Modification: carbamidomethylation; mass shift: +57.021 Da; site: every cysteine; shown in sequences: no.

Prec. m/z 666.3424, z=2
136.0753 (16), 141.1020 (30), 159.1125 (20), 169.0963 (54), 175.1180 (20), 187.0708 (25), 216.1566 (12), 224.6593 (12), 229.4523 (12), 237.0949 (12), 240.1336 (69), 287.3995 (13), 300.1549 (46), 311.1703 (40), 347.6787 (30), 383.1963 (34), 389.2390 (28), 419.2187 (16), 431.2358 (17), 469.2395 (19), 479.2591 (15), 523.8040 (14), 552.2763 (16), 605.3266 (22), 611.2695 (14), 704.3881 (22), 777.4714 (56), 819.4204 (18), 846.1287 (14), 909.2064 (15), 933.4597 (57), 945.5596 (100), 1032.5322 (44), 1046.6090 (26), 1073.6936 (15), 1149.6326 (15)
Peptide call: DAIVNDVSITER
Conf.: 99%
Close rivals: none close
Modified residues: none; Theoretical neutral mass: 1330.6729 Da; Matched intensity: 27%; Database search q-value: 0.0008; Protein match: Transcriptional regulator, XRE family protein (MSMEG_0918, A0QQY3); Species: Mycolicibacterium smegmatis; Precursor neutral mass: 1330.670 Da; Order not shown by the fragments: D1-A2, S8-E11
Fragment matches:
y1	175.1180
y5	605.3266
y6	704.3881
y7	819.4204
y8	933.4597
y9	1032.5322
b2	187.0708
b3	300.1549
b6-NH3	611.2695

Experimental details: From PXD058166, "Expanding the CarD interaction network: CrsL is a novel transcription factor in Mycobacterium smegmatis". Sample source (organism): Mycolicibacterium smegmatis. Conditions of this sample: material: cells; genotype: wild type (untagged); time: stationary phase (24 h); medium: Middlebrook 7H9 with 0.2% glycerol and 0.05% Tween 80; extract: anti-FLAG immunoprecipitation eluate. Digestion protease: trypsin. The instrument in this experiment was Orbitrap Fusion Lumos; ions were fragmented by HCD.